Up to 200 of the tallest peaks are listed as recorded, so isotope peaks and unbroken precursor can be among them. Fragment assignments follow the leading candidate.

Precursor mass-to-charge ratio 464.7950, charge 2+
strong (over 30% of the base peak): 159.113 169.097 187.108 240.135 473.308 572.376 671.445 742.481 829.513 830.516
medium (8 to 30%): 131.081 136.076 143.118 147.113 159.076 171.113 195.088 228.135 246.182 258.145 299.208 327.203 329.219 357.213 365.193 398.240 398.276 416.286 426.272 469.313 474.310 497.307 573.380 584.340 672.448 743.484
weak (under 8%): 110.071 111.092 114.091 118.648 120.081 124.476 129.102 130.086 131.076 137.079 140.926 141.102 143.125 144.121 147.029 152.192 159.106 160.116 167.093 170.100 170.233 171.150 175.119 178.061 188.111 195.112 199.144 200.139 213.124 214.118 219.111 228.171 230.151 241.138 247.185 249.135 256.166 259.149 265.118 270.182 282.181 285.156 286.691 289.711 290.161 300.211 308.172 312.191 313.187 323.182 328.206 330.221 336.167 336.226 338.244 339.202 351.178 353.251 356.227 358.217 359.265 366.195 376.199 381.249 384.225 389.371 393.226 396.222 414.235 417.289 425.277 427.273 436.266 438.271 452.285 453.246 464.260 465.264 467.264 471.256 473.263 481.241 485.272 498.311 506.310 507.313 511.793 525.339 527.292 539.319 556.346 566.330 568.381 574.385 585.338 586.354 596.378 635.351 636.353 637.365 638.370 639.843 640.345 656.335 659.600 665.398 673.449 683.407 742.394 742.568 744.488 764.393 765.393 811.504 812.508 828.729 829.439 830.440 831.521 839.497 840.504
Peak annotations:
mz,ion
147.113,y(1)
246.182,y(2)
359.265,y(3)
416.286,y(4)
473.308,y(5)
572.376,y(6)
286.691,y(6)++
671.445,y(7)
336.226,y(7)++
742.481,y(8)
829.513,y(9)
187.108,b(2)
258.145,b(3)
357.213,b(4)
683.407,b(8)
129.102,y(1)-H2O
130.086,y(1)-NH3
228.171,y(2)-H2O
398.276,y(4)-H2O
811.504,y(9)-H2O
169.097,b(2)-H2O
240.135,b(3)-H2O
339.202,b(4)-H2O
438.271,b(5)-H2O
665.398,b(8)-H2O
159.113,a(2)
230.151,a(3)
329.219,a(4)
131.081,int. SA-CO
143.118,int. AV-CO
159.076,int. SA
171.113,int. AV
171.150,int. VV-CO
199.144,int. VV
214.118,int. VGG
228.135,int. GGL
256.166,int. VVG
270.182,int. AVV
313.187,int. VVGG
327.203,int. AVVG
144.121,int. AV-CO isotope
160.116,a(2) isotope
170.100,b(2)-H2O isotope
188.111,b(2) isotope
241.138,b(3)-H2O isotope
247.185,y(2) isotope
259.149,b(3) isotope
328.206,int. AVVG isotope
330.221,a(4) isotope
358.217,b(4) isotope
417.289,y(4) isotope
474.310,y(5) isotope
573.380,y(6) isotope
574.385,y(6) 2nd isotope
672.448,y(7) isotope
673.449,y(7) 2nd isotope
743.484,y(8) isotope
744.488,y(8) 2nd isotope
812.508,y(9)-H2O isotope
830.516,y(9) isotope
831.521,y(9) 2nd isotope
Putative peptide: VSAVVGGLVK
Probability correct: 99%
Chemical formula: C42H77N11O12; Theoretical neutral mass: 927.5753 Da; Precursor mass error: +0.1 ppm; Intensity explained: 75%; Cleavages seen: 9 of 9; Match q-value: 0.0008; Precursor neutral mass: 927.575 Da

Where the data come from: Enzymatic digestion was performed using trypsin. Acquired on Orbitrap Exploris 480 with HCD.